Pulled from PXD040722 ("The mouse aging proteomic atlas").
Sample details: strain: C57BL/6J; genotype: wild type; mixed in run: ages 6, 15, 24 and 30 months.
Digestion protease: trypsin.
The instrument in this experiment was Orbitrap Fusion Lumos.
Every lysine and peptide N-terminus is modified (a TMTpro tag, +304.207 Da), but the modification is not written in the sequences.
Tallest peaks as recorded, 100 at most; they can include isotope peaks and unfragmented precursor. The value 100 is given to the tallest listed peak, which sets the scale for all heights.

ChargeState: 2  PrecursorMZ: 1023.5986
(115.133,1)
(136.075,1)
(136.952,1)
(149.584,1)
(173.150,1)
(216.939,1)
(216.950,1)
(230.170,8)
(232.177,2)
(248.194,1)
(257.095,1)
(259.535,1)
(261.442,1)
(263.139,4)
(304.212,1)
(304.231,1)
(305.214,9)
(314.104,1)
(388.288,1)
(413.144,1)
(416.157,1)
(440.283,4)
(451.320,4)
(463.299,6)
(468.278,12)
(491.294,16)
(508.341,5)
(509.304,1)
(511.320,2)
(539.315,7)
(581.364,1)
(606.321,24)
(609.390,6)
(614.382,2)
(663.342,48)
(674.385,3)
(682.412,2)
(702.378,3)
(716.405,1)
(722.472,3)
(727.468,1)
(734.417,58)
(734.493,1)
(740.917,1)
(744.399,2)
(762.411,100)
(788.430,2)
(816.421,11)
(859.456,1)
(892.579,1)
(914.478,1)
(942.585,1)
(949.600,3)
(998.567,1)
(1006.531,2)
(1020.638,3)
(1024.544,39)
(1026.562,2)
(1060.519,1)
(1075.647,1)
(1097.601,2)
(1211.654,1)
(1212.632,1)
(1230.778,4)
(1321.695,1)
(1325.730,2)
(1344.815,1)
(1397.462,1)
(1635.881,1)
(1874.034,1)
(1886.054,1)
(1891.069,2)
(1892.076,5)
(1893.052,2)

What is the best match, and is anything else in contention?
YAYNPLAGGLLTGK
Match confidence: 99%

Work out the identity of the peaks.
451.32: y1
508.34: y2
609.39: y3
722.47: y4
892.58: y6
949.60: y7
1020.64: y8
1230.78: y10
1344.82: y11
468.28: b1
539.32: b2
702.38: b3
816.42: b4
1026.56: b6
1097.60: b7
440.28: a1
511.32: a2
674.39: a3
788.43: a4
998.57: a6
136.08: Y immonium
305.21: tag ion

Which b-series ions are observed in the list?
b1, b2, b3, b4, b6 and b7.

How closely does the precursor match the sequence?
The calculated m/z is 1023.5976, so the error is +1.0 ppm.